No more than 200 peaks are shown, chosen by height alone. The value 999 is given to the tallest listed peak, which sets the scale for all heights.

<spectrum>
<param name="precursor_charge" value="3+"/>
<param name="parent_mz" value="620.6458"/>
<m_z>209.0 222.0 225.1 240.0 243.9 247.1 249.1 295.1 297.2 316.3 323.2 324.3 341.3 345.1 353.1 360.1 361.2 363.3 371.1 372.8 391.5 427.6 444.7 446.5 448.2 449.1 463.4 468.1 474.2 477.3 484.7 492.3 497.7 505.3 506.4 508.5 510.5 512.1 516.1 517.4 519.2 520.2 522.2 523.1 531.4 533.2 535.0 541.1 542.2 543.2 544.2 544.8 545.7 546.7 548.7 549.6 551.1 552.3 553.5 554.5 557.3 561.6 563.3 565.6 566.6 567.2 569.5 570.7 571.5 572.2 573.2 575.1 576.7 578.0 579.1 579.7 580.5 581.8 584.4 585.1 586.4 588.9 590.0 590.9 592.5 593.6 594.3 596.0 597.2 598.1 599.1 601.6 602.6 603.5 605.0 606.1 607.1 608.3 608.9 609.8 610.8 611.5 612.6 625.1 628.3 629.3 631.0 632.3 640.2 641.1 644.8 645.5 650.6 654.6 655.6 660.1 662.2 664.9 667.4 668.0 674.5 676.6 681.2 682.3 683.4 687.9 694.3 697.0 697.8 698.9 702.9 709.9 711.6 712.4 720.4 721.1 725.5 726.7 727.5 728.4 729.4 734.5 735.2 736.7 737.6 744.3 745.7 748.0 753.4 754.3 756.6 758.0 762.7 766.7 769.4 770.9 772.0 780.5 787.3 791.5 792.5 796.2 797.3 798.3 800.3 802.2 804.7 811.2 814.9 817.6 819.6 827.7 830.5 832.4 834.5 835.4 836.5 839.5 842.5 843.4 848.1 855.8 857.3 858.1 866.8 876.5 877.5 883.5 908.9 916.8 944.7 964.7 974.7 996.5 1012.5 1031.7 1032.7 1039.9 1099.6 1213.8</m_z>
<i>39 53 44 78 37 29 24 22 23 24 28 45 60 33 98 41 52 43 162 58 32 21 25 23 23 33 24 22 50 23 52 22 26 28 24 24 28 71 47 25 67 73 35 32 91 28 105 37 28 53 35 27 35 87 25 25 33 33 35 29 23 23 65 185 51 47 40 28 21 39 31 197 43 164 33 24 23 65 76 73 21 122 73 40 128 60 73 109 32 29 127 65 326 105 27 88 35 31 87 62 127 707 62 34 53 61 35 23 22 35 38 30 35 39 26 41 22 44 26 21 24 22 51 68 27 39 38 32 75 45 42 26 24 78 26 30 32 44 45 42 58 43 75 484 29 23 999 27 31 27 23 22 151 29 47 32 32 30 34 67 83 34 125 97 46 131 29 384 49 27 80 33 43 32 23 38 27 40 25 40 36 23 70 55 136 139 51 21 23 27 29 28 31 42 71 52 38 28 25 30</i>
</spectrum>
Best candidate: unassigned

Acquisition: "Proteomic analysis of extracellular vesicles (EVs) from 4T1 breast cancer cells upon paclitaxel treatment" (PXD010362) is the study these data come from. The sample is from Mus musculus. Sample conditions: strain: 4T1; material: extracellular vesicles; treatment: paclitaxel; time: 72 h; medium: EV-depleted medium with 5% FBS. MS used: LTQ Orbitrap Elite. MS2 resolution: low (0.5 m/z tolerance).